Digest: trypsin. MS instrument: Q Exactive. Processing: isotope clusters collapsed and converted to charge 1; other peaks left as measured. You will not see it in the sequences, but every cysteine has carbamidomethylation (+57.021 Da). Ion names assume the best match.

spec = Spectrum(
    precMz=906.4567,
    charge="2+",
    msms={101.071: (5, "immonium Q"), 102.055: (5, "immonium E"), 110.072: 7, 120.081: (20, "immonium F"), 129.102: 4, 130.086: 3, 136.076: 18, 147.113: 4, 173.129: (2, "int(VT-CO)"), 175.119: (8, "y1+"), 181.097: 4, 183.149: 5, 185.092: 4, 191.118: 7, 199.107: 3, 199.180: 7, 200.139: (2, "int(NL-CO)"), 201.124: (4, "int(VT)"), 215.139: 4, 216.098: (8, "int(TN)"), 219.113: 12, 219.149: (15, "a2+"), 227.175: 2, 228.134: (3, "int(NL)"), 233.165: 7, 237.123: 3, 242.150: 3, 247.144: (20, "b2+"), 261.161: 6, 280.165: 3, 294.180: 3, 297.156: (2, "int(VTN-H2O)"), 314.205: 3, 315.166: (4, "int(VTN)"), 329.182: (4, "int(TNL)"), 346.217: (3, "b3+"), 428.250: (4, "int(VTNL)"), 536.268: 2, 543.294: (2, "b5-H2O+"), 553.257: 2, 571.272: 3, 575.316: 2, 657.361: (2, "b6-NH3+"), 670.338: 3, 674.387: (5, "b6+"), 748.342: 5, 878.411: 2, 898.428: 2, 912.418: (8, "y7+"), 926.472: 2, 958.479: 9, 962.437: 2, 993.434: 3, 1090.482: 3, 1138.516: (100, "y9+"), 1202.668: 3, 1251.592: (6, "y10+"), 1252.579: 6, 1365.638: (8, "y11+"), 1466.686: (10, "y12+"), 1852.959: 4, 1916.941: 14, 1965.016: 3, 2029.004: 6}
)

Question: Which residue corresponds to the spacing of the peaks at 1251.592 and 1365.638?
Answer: With a residue mass of 114.043, asparagine (N) matches the gap of 114.046.

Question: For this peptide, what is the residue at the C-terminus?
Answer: Arginine, i.e. R.

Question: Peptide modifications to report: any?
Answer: Nope.

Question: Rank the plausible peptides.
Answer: FVVTNLPEGEEFQFR
Probability: 0.90

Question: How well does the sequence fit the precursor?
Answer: Expected m/z 906.4518; deviation +5.4 ppm.

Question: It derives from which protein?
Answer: Titin isoform X1 (ttn.1, A0AC58GHJ4), residues 11453 to 11467.

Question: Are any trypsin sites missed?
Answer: None were missed.

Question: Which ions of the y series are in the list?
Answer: y1, y7, y9, y10, y11 and y12.